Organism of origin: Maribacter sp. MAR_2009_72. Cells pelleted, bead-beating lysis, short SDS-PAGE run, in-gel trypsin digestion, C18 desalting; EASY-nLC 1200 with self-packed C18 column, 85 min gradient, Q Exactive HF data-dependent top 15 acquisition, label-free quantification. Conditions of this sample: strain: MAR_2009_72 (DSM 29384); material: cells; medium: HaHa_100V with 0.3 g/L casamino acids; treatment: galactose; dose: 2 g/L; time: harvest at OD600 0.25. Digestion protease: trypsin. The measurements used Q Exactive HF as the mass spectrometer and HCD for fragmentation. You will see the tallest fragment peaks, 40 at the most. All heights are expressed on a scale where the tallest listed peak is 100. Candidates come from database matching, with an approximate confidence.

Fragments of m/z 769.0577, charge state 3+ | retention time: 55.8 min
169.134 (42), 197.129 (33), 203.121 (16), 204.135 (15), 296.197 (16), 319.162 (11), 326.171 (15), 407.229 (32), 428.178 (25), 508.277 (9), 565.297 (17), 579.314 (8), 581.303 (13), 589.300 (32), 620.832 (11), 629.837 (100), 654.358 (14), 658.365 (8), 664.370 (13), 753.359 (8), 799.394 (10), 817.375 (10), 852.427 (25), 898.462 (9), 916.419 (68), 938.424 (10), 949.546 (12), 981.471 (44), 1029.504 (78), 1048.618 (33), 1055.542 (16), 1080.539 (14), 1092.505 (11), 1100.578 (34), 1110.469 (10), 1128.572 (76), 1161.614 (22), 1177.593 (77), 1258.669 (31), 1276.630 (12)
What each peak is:
* 407.229 = y3 +PYK
* 508.277 = y4 +T
* 565.297 = y5 +G
* 664.370 = y6 +V
* 852.427 = y8 +GM
* 981.471 = y9 +E
* 1080.539 = y10 +V
* 1177.593 = y11 +P
* 589.300 = y11(2+)
* 916.419 = b8
* 1029.504 = b9 +I
* 1128.572 = b10 +V
* 203.121 = a2
* 1100.578 = a10
* 169.134 = int(VP-28)
* 197.129 = int(VP)
* 296.197 = int(VPV)
* 326.171 = int(PVE)
Call: MVVDREGEIVPVEGMVGTPYK (prob. 0.99)
Modified residues: none | Chemical formula: C101H165N25O32S2 | Monoisotopic mass: 2304.1494 Da | Error: +0.8 ppm | Explained intensity: 62% | Bond coverage: 10 of 20